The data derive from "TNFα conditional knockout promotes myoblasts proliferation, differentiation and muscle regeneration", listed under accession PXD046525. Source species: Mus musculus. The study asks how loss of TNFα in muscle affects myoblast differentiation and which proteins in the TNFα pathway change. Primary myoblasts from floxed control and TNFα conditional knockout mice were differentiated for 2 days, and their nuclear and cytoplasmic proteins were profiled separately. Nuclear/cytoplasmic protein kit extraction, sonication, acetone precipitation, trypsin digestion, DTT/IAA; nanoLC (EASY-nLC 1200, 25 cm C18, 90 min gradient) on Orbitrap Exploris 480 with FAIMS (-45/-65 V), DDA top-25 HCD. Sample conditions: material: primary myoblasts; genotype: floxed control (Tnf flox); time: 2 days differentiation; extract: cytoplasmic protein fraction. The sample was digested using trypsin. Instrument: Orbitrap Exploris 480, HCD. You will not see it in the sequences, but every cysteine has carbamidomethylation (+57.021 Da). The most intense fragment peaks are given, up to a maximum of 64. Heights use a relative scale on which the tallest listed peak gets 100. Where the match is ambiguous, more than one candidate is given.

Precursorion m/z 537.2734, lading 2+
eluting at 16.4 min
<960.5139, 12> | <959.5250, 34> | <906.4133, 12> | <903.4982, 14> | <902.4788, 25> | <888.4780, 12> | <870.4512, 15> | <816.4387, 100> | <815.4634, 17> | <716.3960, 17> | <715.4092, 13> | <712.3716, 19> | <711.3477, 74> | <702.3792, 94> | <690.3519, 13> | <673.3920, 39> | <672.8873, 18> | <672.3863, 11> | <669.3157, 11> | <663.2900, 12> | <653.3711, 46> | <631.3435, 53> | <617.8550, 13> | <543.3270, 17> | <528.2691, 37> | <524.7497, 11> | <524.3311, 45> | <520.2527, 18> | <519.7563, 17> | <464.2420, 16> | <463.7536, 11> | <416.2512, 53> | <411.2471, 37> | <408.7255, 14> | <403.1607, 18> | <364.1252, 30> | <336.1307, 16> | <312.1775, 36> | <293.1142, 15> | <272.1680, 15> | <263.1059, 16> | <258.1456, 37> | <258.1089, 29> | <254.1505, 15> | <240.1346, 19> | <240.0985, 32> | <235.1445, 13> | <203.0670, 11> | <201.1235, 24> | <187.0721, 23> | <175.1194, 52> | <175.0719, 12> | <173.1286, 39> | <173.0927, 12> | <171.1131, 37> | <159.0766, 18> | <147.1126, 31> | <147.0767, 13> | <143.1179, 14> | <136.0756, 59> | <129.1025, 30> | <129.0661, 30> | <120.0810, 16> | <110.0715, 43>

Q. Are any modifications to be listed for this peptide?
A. None.

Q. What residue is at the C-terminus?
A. Residue: arginine (R).

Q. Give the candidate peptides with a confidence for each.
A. EQYELVHR
Match confidence: 99%

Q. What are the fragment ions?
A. y6 at 816.4387 | immonium Y at 136.0756 | y1 at 175.1194 | y5 at 653.3711 | y4 at 524.3311 | immonium H at 110.0715 | y3 at 411.2471 | parent-H2O(2+) at 528.2691 | y2 at 312.1775 | b2-H2O at 240.0985 | b2 at 258.1089 | b3-H2O at 403.1607 | y7-NH3(2+) at 464.2420 | y6(2+) at 408.7255

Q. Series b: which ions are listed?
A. b2.

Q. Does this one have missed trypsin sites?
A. Missed sites: 0.